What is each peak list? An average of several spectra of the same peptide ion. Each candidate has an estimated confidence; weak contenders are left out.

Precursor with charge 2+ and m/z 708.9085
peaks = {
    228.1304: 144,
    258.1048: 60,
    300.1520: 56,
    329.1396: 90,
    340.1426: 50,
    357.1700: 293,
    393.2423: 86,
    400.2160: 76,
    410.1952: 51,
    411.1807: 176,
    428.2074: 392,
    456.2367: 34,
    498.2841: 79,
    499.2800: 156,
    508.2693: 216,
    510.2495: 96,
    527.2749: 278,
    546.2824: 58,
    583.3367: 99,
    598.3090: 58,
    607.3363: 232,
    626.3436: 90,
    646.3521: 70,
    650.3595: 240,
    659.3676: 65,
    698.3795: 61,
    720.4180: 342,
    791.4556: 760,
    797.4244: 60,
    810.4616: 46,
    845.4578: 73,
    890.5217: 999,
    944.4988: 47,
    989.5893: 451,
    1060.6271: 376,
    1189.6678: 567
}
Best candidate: VQEAVVAIVDFVK (0.99)
Modifications: none; Share of listed intensity explained: 91%
Explained peaks: {"y8": 890.5217, "y7": 791.4556, "y11": 1189.6678, "y9": 989.5893, "b4": 428.2074, "y10": 1060.6271, "y6": 720.4180, "b3": 357.1700, "b5": 527.2749, "y12-H2O^2": 650.3595, "y5": 607.3363, "y4": 508.2693, "b4-NH3": 411.1807, "a5": 499.2800, "b2": 228.1304, "b5-NH3": 510.2495, "internal-QEA": 329.1396, "b6": 626.3436, "y3": 393.2423, "a4": 400.2160, "y12^2": 659.3676, "internal-QE": 258.1048, "internal-EAV": 300.1520, "b4-H2O": 410.1952, "b3-NH3": 340.1426, "b8": 810.4616}

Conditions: Organism of origin: Zea mays. MS/MS fragmentation: CID.